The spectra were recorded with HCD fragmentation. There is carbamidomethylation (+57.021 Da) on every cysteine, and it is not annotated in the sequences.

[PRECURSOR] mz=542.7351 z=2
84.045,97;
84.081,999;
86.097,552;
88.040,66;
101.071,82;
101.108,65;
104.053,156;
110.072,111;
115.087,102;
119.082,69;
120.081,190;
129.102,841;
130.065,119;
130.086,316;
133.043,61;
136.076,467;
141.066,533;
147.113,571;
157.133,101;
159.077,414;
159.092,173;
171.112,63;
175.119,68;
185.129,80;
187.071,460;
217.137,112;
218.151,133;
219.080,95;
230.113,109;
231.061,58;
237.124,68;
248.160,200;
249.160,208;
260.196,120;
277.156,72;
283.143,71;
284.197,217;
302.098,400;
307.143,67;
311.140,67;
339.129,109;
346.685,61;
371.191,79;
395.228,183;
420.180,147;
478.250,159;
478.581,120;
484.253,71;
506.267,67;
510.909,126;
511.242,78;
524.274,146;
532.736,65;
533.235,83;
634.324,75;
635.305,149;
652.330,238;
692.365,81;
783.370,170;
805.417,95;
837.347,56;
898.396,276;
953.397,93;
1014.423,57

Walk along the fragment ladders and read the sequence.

The neutral mass of the precursor (m/z 542.7351, 2+) is 1083.456 Da.

y series, C-terminal residue first, counted from water plus a proton (19.018):
y1 147.113: +128.095 = K
y2 248.160: +101.047 = T
y3 395.228: +147.068 = F
y4 524.274: +129.046 = E
y5 652.330: +128.056 = Q
y6 783.370: +131.040 = M
y7 898.396: +115.026 = D
Subtract the last y ion from the whole peptide (MH+): 186.07 = a mass that would fit W, or A + D, or E + G

b ladder, read from the N-terminal end, beginning with a proton (1.007):
b? 187.071: +186.064 = a mass that would fit W, or A + D, or E + G
b? 302.098: +115.027 = D

Together the steps give [186.064]DMQEFTK, with each open stretch written as its mass.

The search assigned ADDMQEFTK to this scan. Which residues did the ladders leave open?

Gap 186.064 -> AD (186.064)
Total: 1083.454 Da calculated, 1083.456 Da from the precursor.

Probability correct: 99%
What each peak is:
  84.081 K-17 immonium
  129.102 y1-18
  147.113 y1
  187.071 b2
  159.077 a2
  302.098 b3
  130.086 y1-17
  898.396 y7
  652.330 y5
  248.160 y2
  120.081 F immonium
  395.228 y3
  783.370 y6
  104.053 M immonium
  635.305 y5-17
  524.274 y4
  84.045 E-18 immonium
  101.071 Q immonium
  634.324 y5-18
  88.040 D immonium
  101.108 K immonium